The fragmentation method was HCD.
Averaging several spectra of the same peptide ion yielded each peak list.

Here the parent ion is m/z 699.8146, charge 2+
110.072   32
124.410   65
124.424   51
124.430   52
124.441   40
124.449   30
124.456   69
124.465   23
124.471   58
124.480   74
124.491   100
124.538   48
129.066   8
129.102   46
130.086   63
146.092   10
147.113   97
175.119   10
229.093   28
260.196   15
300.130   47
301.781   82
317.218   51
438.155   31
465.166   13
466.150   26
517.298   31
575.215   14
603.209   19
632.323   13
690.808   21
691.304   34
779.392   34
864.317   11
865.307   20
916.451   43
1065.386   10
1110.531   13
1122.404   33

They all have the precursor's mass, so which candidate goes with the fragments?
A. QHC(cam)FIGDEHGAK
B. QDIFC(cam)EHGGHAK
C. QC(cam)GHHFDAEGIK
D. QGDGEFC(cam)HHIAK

Answer: C
Matched b and y ion counts: 1 for A, 1 for B, 8 for C and 1 for D.

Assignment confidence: 99%
Peak annotations: imm. H at 110.072 | y1-H2O at 129.102 | y1-NH3 at 130.086 | y1 at 147.113 | y2 at 260.196 | y3 at 317.218 | b4-H2O at 465.166 | b4-NH3 at 466.150 | y5 at 517.298 | b5-NH3 at 603.209 | y6 at 632.323 | precursor-H2O^2 at 690.808 | precursor-NH3^2 at 691.304 | y7 at 779.392 | b7-H2O at 864.317 | b7-NH3 at 865.307 | y8 at 916.451 | b9-NH3 at 1065.386 | y10 at 1110.531 | b10-NH3 at 1122.404